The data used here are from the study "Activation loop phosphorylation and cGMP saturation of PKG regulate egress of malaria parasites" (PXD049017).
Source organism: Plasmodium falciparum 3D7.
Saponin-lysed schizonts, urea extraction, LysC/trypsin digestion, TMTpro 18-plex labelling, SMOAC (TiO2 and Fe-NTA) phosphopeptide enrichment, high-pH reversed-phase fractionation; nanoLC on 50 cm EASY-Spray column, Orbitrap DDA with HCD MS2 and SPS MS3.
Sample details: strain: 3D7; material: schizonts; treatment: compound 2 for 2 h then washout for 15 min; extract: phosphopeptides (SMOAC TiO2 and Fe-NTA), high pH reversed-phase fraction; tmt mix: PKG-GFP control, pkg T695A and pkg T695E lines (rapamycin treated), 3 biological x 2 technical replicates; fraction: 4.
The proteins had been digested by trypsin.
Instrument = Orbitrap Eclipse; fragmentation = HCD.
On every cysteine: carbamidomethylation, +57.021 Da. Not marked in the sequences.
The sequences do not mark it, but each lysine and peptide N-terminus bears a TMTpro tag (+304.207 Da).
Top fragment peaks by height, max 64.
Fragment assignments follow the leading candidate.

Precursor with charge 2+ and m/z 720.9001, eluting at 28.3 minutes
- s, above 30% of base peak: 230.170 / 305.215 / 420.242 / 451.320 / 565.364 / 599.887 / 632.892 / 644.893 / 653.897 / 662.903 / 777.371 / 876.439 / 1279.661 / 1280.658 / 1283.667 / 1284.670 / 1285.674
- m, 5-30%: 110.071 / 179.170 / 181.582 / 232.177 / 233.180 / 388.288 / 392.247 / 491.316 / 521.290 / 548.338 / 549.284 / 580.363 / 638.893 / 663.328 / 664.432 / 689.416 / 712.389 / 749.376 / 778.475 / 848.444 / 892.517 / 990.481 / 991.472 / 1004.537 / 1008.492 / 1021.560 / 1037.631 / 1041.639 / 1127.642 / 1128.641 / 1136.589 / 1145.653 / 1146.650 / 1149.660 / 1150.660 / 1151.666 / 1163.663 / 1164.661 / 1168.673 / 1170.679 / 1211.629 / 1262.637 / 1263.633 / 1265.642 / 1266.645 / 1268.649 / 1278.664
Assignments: 451.320 is y1 +K | 565.364 is y2 +N | 664.432 is y3 +V | 778.475 is y4 +N | 892.517 is y5 +N | 1021.560 is y6 +E | 420.242 is b1 +D | 549.284 is b2 +E | 663.328 is b3 +N | 777.371 is b4 +N | 876.439 is b5 +V | 990.481 is b6 +N | 548.338 is y2-NH3 | 1004.537 is y6-NH3 | 392.247 is a1 | 521.290 is a2 | 749.376 is a4 | 848.444 is a5 | 712.389 is precursor-NH3++ | 305.215 is whole tag
Ranking:
1) DENNVNK, almost certain, 99%
Mods: only the fixed ones
Mass error: -0.6 ppm
Intensity explained: 36%
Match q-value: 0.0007
Measured neutral mass: 1439.786 Da
Residues whose order the peaks leave open: none